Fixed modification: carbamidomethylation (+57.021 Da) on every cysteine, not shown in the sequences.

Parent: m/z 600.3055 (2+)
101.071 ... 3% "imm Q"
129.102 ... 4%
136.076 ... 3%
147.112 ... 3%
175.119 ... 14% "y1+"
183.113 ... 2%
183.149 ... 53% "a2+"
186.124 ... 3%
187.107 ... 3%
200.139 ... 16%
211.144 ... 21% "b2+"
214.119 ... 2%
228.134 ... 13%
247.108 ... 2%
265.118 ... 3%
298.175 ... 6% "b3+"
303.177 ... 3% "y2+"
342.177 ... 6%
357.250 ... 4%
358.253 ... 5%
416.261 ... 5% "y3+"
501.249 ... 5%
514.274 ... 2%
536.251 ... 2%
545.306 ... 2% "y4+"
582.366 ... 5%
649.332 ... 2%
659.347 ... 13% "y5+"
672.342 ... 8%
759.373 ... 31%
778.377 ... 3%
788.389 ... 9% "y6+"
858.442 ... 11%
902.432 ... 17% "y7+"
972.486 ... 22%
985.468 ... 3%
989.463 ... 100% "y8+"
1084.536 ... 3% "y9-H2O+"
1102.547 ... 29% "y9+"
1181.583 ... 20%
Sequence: PLSNENELQR 99%
Mods: none | Mass error: +1.9 ppm | Matched intensity: 60% | Backbone bonds with an ion: 9 of 9 | Measured neutral mass: 1198.596 Da

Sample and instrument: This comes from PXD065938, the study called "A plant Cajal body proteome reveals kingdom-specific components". Source species: Nicotiana benthamiana. Formaldehyde-fixed leaves; FANS then FAPS of CoilinA-GFP particles, ultracentrifugation; or TurboID biotin labelling with streptavidin enrichment. SDS-PAGE in-gel digestion, C18 StageTips; nanoLC-MS/MS on Exploris 480 (top20 HCD) or Q Exactive HF (top7). The sample: material: leaf nuclear fractions and isolated Cajal bodies; extract: fluorescence-activated sorted nuclei and particles, crosslink reversed; method: label-free, Orbitrap Exploris 480, top20 HCD; pooled peak list. Protein digestion was performed with trypsin. Fragment peaks have been charge-reduced to 1+ wherever their charge could be determined.